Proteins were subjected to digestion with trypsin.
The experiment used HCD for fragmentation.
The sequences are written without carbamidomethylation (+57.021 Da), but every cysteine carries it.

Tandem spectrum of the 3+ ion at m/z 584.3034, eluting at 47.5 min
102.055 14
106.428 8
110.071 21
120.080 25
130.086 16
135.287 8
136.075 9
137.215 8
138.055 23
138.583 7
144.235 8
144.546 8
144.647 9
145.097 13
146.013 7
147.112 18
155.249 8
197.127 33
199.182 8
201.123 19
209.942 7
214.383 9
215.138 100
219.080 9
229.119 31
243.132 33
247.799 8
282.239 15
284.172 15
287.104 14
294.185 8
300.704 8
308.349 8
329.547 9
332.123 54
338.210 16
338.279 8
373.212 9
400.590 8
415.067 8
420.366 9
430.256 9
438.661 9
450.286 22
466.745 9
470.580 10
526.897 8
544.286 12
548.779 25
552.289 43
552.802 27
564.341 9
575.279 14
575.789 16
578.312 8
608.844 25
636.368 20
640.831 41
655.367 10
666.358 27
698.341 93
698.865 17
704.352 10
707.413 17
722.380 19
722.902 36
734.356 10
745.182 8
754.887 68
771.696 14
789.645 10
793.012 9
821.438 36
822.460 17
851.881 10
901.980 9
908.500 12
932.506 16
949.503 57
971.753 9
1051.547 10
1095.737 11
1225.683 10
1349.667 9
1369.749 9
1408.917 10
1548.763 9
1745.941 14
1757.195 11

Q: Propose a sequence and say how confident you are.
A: {"ELLDLAM[+15.9949]QNAWFRK": 0.99}

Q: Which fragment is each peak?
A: [(147.112, "y1 +K"), (450.286, "y3 +FR"), (636.368, "y4 +W"), (821.438, "y6 +NA"), (949.503, "y7 +Q"), (548.779, "y8 2+ +M[+15.9949]"), (640.831, "y10 2+ +LA"), (698.341, "y11 2+ +D"), (754.887, "y12 2+ +L"), (243.132, "b2 +EL"), (655.367, "b6"), (130.086, "y1-NH3"), (466.745, "y7-NH3 2+"), (338.210, "b3-H2O"), (1051.547, "b10-CH4SO"), (102.055, "a1"), (215.138, "a2"), (120.080, "imm F")]

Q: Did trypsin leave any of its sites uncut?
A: 1; cleavage was missed after R13.